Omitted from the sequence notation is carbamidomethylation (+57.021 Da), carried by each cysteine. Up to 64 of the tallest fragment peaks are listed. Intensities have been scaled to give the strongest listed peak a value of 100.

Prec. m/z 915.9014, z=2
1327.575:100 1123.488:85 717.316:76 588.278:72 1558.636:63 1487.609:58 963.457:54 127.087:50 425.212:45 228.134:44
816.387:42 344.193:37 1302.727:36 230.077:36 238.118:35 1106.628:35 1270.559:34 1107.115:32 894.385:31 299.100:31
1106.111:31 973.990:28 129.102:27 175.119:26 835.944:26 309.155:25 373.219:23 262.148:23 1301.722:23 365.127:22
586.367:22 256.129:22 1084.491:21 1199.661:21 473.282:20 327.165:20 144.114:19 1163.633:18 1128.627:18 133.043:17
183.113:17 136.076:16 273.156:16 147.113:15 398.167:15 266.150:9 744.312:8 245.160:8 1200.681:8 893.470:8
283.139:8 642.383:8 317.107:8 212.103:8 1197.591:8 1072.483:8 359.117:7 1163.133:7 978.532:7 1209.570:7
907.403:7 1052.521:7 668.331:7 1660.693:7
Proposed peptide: [+43.0058]-KTACGFCFVEYYSR, secure, 99%
Chemical formula: C81H115N21O24S2 | Monoisotopic mass: 1829.7865 Da | Explained intensity: 52% | Backbone bonds with an ion: 12 of 13 | Protein's organism: Homo sapiens | Order taken from the database: K1-T2
What each peak is: 175.12: y1 | 262.15: y2 | 425.21: y3 | 588.28: y4 | 717.32: y5 | 816.39: y6 | 963.46: y7 | 1123.49: y8 | 1270.56: y9 | 1327.58: y10 | 1487.61: y11 | 744.31: y11^2 | 1558.64: y12 | 273.16: b2 | 344.19: b3 | 256.13: b2-NH3 | 327.17: b3-NH3 | 144.11: a1 | 245.16: a2 | 365.13: internal CGF | 133.04: immonium C(cam) | 136.08: immonium Y

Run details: The sample originates from Homo sapiens. Sample conditions: strain: LoVo. Proteins were proteolysed with trypsin. Fragment ions were generated by HCD.